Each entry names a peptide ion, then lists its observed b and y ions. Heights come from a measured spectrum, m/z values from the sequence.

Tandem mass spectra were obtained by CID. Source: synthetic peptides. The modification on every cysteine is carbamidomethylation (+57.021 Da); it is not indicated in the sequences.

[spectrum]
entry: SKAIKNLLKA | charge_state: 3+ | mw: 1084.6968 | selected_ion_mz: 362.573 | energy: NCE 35
m/e	Height	annotation
200.631	5	b4^2+
216.134	15	b2
218.150	7	y2
222.663	2	y4^2+
264.679	6	b5^2+
279.684	8	y5^2+
287.171	5	b3
321.700	8	b6^2+
331.234	19	y3
343.732	12	y6^2+
378.242	4	b7^2+
400.255	30	b4
434.784	5	b8^2+
435.792	100	y8^2+
444.318	16	y4
498.832	7	b9^2+
499.840	12	y9^2+
528.350	11	b5
558.361	16	y5
686.456	4	y6
868.561	2	b8

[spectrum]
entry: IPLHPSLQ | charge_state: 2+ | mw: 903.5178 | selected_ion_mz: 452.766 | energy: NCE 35
m/e	Height	annotation
147.076	16	y1
211.144	5	b2
260.160	10	y2
323.190	1	b6^2+
324.228	3	b3
347.193	1	y3
379.732	3	b7^2+
396.224	100	y7^2+
444.245	96	y4
461.287	20	b4
558.340	1	b5
581.304	4	y5
645.372	11	b6
694.388	17	y6
758.456	44	b7
791.441	36	y7

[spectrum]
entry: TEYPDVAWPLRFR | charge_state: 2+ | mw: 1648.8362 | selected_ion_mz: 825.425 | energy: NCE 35
m/e	Height	annotation
322.187	2	y2
394.161	1	b3
437.756	3	y6^2+
473.275	3	y7^2+
522.809	79	y8^2+
580.322	4	y9^2+
628.849	15	y10^2+
688.425	12	y5
705.309	1	b6
710.380	100	y11^2+
774.902	1	y12^2+
776.346	2	b7
874.505	5	y6
945.542	5	y7
962.425	1	b8
1044.610	3	y8
1256.690	2	y10
1328.663	2	b11
1475.732	3	b12

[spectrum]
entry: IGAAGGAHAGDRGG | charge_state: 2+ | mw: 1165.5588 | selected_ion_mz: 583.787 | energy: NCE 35
m/e	Height	annotation
171.113	2	b2
242.150	9	b3
289.162	23	y3
313.187	7	b4
335.157	6	y7^2+
353.685	3	b9^2+
370.208	4	b5
370.675	2	y8^2+
382.196	10	b10^2+
399.186	11	y9^2+
404.189	5	y4
427.230	6	b6
427.697	66	y10^2+
461.210	63	y5
463.215	100	y11^2+
498.267	74	b7
517.760	31	b12^2+
527.245	47	y13^2+
532.247	79	y6
546.271	39	b13^2+
635.326	49	b8
669.306	93	y7
706.363	27	b9
740.343	32	y8
763.385	6	b10
797.365	44	y9
854.386	86	y10
878.411	28	b11
925.423	11	y11
996.461	4	y12
1053.482	5	y13

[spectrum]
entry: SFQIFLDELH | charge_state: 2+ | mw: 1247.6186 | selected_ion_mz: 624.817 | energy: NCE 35
m/e	Height	annotation
235.108	13	b2
269.161	5	y2
313.661	1	y5^2+
363.166	31	b3
387.195	4	y6^2+
398.203	13	y3
443.737	1	y7^2+
476.250	31	b4
507.766	60	y8^2+
513.230	51	y4
581.301	7	y9^2+
736.403	27	b6
773.383	100	y6
851.430	9	b7
886.467	55	y7
980.472	4	b8
1014.525	19	y8
1093.556	4	b9

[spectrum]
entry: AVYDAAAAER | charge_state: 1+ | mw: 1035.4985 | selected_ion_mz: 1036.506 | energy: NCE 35
m/e	Height	annotation
375.199	2	y3
446.236	2	y4
517.273	2	y5
520.240	2	b5
588.310	100	y6
591.277	3	b6
662.314	5	b7
703.337	4	y7
733.352	3	b8
862.394	2	b9
866.400	2	y8
965.469	1	y9

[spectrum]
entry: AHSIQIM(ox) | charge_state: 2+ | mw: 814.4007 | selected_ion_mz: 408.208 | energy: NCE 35
m/e	Height	annotation
166.053	52	y1
209.103	4	b2
279.137	58	y2
296.135	2	b3
325.685	7	b6^2+
520.280	3	y4
537.278	54	b5
607.312	3	y5
650.362	100	b6

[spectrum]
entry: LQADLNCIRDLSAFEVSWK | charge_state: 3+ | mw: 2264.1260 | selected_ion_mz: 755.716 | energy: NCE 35
m/e	Height	annotation
242.150	4	b2
313.187	1	b3
420.224	2	y3
519.293	1	y4
600.296	3	b10^2+
648.335	2	y5
656.838	1	b11^2+
669.346	4	y11^2+
700.354	3	b12^2+
725.888	1	y12^2+
795.404	4	y6
805.903	2	y13^2+
862.925	7	y14^2+
866.441	4	y7
919.467	9	y15^2+
923.462	2	b16^2+
953.473	7	y8
966.978	2	b17^2+
976.980	17	y16^2+
1012.499	100	y17^2+
1076.528	2	y18^2+

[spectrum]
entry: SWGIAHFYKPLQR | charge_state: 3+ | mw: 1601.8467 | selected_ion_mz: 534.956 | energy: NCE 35
m/e	Height	annotation
257.161	1	y4^2+
274.119	10	b2
331.140	2	b3
416.262	1	y3
444.224	3	b4
476.274	1	y7^2+
513.314	8	y4
544.804	1	y8^2+
545.777	1	b9^2+
580.322	7	y9^2+
636.864	2	y10^2+
665.375	100	y11^2+
758.415	2	y12^2+
962.452	1	b8

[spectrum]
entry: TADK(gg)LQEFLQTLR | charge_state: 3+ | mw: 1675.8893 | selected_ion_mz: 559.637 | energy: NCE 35
m/e	Height	annotation
173.092	4	b2
175.119	2	y1
259.158	3	y4^2+
288.203	10	y2
315.700	6	y5^2+
322.174	2	b5^2+
386.203	6	b6^2+
389.251	33	y3
450.725	11	b7^2+
453.756	4	y7^2+
517.309	71	y4
524.259	24	b8^2+
530.257	5	b4
574.327	6	y9^2+
580.801	38	b9^2+
630.393	31	y5
643.341	14	b5
644.830	12	b10^2+
695.396	18	y10^2+
752.910	100	y11^2+
771.400	10	b6
777.462	16	y6
788.428	3	y12^2+
900.442	8	b7
906.504	11	y7
1047.510	5	b8
1160.595	2	b9